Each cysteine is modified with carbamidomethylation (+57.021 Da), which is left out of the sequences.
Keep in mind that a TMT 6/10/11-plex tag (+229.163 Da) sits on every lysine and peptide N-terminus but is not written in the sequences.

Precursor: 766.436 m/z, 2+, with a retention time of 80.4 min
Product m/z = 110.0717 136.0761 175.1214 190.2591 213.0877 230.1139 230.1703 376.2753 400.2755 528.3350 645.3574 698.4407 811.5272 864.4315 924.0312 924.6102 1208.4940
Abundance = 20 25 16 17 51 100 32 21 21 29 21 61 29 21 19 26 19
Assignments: 230.1139 y2; 400.2755 b2; 528.3350 b3; 698.4407 b5; 811.5272 b6; 924.6102 b7; 213.0877 y2-NH3; 136.0761 Y immonium; 230.1703 cleaved tag
ID: GLQLGLLYNTPN (high)
Modified residues: only the fixed ones | Molecular formula: C67[13C]4H115N16[15N]O20 | Monoisotopic mass: 1530.8609 Da | Intensity explained: 71% | Protein match: Enoyl-CoA delta isomerase 1, mitochondrial (eci1, A0A8M1P1C1) | Position in protein: 204-215 | Taxon: Danio rerio | Precursor neutral mass: 1530.857 Da | Peptide ends: one end was not made by the enzyme

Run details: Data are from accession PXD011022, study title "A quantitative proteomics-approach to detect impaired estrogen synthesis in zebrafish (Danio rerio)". Sample source (organism): Danio rerio. Conditions of this sample: material: liver; time: 21 days exposure. The protease used was trypsin. The measurements were made on Q Exactive.